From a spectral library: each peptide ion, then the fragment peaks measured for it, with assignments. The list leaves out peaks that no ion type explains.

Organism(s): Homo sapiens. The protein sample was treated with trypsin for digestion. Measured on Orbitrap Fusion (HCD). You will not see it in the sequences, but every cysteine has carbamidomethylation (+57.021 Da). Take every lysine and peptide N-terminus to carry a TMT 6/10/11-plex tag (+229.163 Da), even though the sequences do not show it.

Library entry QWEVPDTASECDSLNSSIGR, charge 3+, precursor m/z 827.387
133.042 : 9 imm. C(cam)
175.118 : 16 y1+
230.169 : 40 whole tag
232.140 : 22 y2+
296.123 : 30 internal PDT-H2O
314.134 : 17 internal PDT
358.227 : 29 b1+
432.257 : 9 y4+
519.288 : 13 y5+
544.304 : 18 b2+
633.328 : 23 y6+
673.348 : 96 b3+
744.421 : 15 a4+
746.414 : 12 y7+
772.417 : 100 b4+
833.446 : 28 y8+
948.474 : 20 y9+
984.495 : 15 b6+
1085.533 : 6 b7+
1108.502 : 25 y10+
1237.545 : 10 y11+
1324.572 : 16 y12+
Estimated confidence: 0.99

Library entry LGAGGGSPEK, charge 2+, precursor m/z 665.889
230.169 : 100 whole tag
243.109 : 5 internal GAGG
315.260 : 17 a1+
343.253 : 19 b1+
376.275 : 18 y1+
400.274 : 11 b2+
443.313 : 7 a3+
471.312 : 10 b3+
528.329 : 8 b4+
585.352 : 5 b5+
602.372 : 25 y3+
642.375 : 9 b6+
701.413 : 10 a7+
729.403 : 21 b7+
803.447 : 8 y6+
860.466 : 14 y7+
931.505 : 7 y8+
955.506 : 10 b9+
988.527 : 28 y9+
Estimated confidence: 0.99

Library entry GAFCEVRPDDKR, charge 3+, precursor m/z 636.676
175.118 : 31 y1+
230.170 : 71 whole tag
266.691 : 29 y2++
287.192 : 10 b1+
324.205 : 11 y3++
358.226 : 17 b2+
505.295 : 17 b3+
515.347 : 18 y2-NH3+
525.272 : 25 b7++
532.375 : 91 y2+
548.823 : 12 y7-H2O++
549.318 : 15 y7-NH3++
557.829 : 33 y7++
630.380 : 13 y3-NH3+
630.673 : 40 prec-H2O+++
631.002 : 100 prec-NH3+++
647.401 : 31 y3+
665.324 : 18 b4+
688.825 : 64 b10++
766.374 : 23 a5+
794.368 : 64 b5+
842.454 : 11 y5-NH3+
893.429 : 12 b6+
1376.651 : 14 b10+
Estimated confidence: 0.99

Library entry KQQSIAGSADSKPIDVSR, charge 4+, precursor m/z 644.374
158.092 : 10 y1-NH3+
175.118 : 50 y1+
230.170 : 65 whole tag
245.124 : 12 y2-NH3+
262.148 : 6 y2+
294.217 : 16 b1++
326.170 : 15 internal PID
358.245 : 16 b2++
361.218 : 100 y3+
422.275 : 38 b3++
445.296 : 9 internal SK
465.790 : 66 b4++
522.333 : 44 b5++
556.834 : 6 y8-H2O++
557.851 : 26 b6++
565.839 : 93 y8++
586.367 : 19 b7++
629.882 : 20 b8++
630.372 : 55 b12+++
639.873 : 13 prec-H2O++++
640.120 : 27 prec-NH3++++
640.370 : 23 prec-NH3++++ M+1
686.382 : 44 y6+
714.398 : 10 b10-NH3++
722.909 : 51 b10++
730.895 : 16 y12++
738.756 : 55 b15+++
822.959 : 12 y14++
Estimated confidence: 0.99